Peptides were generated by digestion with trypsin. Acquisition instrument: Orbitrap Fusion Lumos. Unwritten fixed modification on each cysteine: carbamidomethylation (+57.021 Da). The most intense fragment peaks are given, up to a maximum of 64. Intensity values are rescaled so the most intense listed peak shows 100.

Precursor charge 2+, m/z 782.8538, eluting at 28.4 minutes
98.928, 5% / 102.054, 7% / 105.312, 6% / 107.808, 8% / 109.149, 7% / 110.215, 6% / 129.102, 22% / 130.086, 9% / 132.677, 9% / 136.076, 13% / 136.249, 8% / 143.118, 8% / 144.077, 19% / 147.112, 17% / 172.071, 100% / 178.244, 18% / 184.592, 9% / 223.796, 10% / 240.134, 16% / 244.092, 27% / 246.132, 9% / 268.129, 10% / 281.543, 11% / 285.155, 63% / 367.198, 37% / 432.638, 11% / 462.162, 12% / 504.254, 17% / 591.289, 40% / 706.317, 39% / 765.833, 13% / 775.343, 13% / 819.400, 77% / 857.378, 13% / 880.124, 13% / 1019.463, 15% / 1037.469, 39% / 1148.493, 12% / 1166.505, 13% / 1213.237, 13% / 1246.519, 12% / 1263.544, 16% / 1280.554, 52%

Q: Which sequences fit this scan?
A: {"NGINEW(+31.99)LDSHGYK": "90%"}

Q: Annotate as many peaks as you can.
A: Imm-E (102.05), y1-H2O (129.10), y1-NH3 (130.09), Imm-Y (136.08), a2 (144.08), y1 (147.11), b2 (172.07), NE internal (244.09), b3-NH3 (268.13), b3 (285.16), y3 (367.20), NEW(+31.99) internal (462.16), y4 (504.25), y5 (591.29), y6 (706.32), y7 (819.40), y8-H2O (1019.46), y8 (1037.47), y9-H2O (1148.49), y9 (1166.51), y10 (1280.55)

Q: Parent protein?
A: Dihydroorotate dehydrogenase (pyrD, A0A2G9IET6), residues 280 to 292.

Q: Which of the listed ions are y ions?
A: y1, y3, y4, y5, y6, y7, y8, y9 and y10.

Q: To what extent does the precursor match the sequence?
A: theoretical_mz=782.8550; error=-1.5 ppm.